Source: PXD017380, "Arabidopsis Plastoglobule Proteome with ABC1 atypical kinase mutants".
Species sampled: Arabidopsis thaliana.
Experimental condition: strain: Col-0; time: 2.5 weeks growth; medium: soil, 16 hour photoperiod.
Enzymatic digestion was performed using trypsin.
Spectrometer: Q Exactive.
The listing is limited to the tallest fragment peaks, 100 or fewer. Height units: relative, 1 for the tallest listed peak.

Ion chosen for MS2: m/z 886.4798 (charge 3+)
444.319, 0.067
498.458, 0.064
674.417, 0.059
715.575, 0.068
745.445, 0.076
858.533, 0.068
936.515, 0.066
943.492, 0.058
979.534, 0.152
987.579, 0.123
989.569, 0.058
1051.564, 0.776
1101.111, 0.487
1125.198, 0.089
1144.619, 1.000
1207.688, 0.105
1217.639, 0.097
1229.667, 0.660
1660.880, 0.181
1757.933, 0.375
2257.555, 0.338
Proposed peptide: AQGLSVGSSLVEEDK(+57.02)LELATELLAK
Est. probability: 30%
Not ruled out: none of these (70%)
Measured neutral mass: 2656.418 Da
Fragment assignments: 444.319: y4, 674.417: y6, 745.445: y7, 858.533: y8, 979.534: y17^2+, 987.579: y9, 1051.564: y19^2+, 1101.111: y20^2+, 1144.619: y21^2+, 1229.667: y23^2+, 1757.933: y15